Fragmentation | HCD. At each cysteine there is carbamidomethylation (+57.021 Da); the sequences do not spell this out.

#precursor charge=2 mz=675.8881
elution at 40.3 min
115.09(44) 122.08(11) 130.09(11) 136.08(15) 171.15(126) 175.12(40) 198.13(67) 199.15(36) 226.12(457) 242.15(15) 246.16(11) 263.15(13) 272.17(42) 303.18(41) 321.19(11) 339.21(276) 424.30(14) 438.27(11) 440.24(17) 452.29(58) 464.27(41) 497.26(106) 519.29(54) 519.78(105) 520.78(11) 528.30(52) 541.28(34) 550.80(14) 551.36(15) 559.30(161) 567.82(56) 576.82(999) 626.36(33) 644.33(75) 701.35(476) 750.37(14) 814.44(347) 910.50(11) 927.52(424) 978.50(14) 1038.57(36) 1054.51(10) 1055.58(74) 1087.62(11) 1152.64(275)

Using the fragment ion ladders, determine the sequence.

Neutral mass 1349.762 Da (precursor m/z 675.8881, 2+).

Series: y; read from: C-terminus; start: water plus a proton (19.018):
y1 175.12: +156.10 = R
y2 246.16: +71.04 = A
y3 303.18: +57.02 = G
y4 440.24: +137.06 = H
y5 497.26: +57.02 = G
y6 644.33: +147.07 = F
y7 701.35: +57.02 = G
y8 814.44: +113.09 = L/I
y9 927.52: +113.08 = L/I
y10 1055.58: +128.06 = Q
y11 1152.64: +97.06 = P
Step from the final y ion to the whole peptide (MH+): 198.13 = possibly V + V

Combined: <gap 198.13>PQLLGFGHGAR. These steps give only the mass of each gap. I and L are not distinguished.

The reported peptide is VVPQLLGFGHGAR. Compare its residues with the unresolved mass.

198.13 = VV (calculated 198.137)
The peptide's calculated mass is 1349.757 Da.

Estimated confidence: confident
Annotation: {"576.82": "y11²⁺", "701.35": "y7", "226.12": "internal PQ", "927.52": "y9", "814.44": "y8", "339.21": "internal PQL", "1152.64": "y11", "171.15": "a2", "497.26": "y5", "519.78": "y10-NH3²⁺", "644.33": "y6", "1055.58": "y10", "198.13": "internal PQ-CO", "452.29": "internal PQLL", "528.30": "y10²⁺", "464.27": "y9²⁺", "303.18": "y3", "175.12": "y1", "199.15": "b2", "1038.57": "y10-NH3", "626.36": "y12²⁺", "440.24": "y4", "242.15": "internal QL", "1087.62": "b11-H2O", "246.16": "y2", "438.27": "internal VPQL", "910.50": "y9-NH3"}